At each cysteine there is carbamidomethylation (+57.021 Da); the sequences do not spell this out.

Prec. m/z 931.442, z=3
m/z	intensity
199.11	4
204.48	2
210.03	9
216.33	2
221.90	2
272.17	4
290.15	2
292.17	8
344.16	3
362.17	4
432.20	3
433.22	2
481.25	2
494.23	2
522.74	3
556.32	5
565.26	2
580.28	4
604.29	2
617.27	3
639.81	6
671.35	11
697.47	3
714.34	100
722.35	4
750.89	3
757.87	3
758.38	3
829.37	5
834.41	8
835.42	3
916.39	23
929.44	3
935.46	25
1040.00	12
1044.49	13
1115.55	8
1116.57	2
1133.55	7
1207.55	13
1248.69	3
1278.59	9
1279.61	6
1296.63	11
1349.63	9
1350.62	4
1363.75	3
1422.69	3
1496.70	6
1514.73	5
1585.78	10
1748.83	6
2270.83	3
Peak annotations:
y_6: 714.34
b_9: 935.46
y_8: 916.39
y_9: 1044.49
y_10: 1207.55
b_19++: 1040.00
b_12: 1296.63
b_7: 671.35
b_15: 1585.78
y_12: 1349.63
y_11: 1278.59
b_8: 834.41
b_11-H2O: 1115.55
internal YK: 292.17
b_11: 1133.55
y_11++: 639.81
y_13: 1496.70
b_12-NH3: 1279.61
b_16: 1748.83
b_6: 556.32
y_7: 829.37
b_14: 1514.73
b_13++: 722.35
internal TP: 199.11
internal PTYFA: 580.28
internal YTP: 362.17
y_2: 272.17
y_9++: 522.74
y_16++: 929.44
internal YTP-H2O: 344.16
y_3: 432.20
b_14++: 757.87
y_10++: 604.29
internal YKSD: 494.23
internal FAA: 290.15
Possible peptides: {"RSAAAVDYTPTYFAAYKSDPGQCPR": "confident"}
Modified residues: only the fixed ones
Molecular formula: C123H182N34O39S
Intensity explained: 87%
Bonds covered: 15 of 24
Taxon: Leishmania tarentolae
Observed mass: 2791.304 Da
Order not shown by the fragments: R1-V6, P10-T11, P20-Q22, P24-R25

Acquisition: Organisms in this study: Leishmania tarentolae and Trypanosoma cruzi cruzi. Peptides were generated by digestion with trypsin. Tandem mass spectra were obtained on Q Exactive.